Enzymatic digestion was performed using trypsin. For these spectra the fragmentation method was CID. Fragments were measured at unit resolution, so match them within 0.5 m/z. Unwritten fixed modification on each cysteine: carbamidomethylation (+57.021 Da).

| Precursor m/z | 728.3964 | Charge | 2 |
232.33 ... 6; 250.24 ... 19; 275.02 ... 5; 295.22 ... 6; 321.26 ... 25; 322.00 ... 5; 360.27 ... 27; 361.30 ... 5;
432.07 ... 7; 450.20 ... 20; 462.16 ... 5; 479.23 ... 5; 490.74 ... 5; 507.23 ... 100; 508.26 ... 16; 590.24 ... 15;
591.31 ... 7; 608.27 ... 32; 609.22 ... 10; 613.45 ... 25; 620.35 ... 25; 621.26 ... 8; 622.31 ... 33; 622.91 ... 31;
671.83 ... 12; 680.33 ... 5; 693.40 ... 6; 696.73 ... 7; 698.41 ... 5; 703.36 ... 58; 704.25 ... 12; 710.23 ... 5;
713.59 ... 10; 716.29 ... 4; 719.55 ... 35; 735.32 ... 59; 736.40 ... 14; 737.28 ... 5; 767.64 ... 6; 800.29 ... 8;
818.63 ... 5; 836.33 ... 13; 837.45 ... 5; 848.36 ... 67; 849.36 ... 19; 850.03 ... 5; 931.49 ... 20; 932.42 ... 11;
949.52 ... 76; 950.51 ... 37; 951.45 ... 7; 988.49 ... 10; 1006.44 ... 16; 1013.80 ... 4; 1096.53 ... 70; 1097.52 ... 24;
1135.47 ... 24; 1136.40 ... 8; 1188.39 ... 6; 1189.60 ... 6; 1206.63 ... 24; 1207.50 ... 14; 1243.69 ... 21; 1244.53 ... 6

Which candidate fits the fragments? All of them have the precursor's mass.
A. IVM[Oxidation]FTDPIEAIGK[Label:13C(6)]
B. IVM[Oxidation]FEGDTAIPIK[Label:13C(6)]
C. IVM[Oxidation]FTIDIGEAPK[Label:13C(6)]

Candidate C: IVM[Oxidation]FTIDIGEAPK[Label:13C(6)].

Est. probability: 99%
Peak assignments: 507.23 (y_5+ or b_4+); 949.52 (y_9+); 1096.53 (y_10+); 848.36 (y_8+); 735.32 (y_7+); 703.36 (b_6-H2O+); 950.51 (y_9+ 13C); 719.55 (prec-H2O++); 622.31 (y_11++); 608.27 (b_5+); 360.27 (b_3+); 620.35 (y_6+); 321.26 (y_3+); 613.45 (y_11-H2O++); 1097.52 (y_10+ 13C); 1135.47 (b_10+); 1206.63 (b_11+); 1243.69 (y_11+); 450.20 (y_4+); 931.49 (b_8-H2O+ or y_9-H2O+); 250.24 (y_2+); 849.36 (y_8+ 13C); 1006.44 (b_9+); 590.24 (b_5-H2O+); 736.40 (y_7+ 13C); 1207.50 (b_11+ 13C); 836.33 (b_7+); 704.25 (b_6-H2O+ 13C); 671.83 (y_12++); 988.49 (b_9-H2O+); 609.22 (b_5+ 13C); 1136.40 (b_10+ 13C); 621.26 (y_6+ 13C); 591.31 (b_5-H2O+ 13C); 1244.53 (y_11+ 13C); 693.40 (a_6+); 479.23 (a_4+); 361.30 (b_3+ 13C); 837.45 (b_7+ 13C)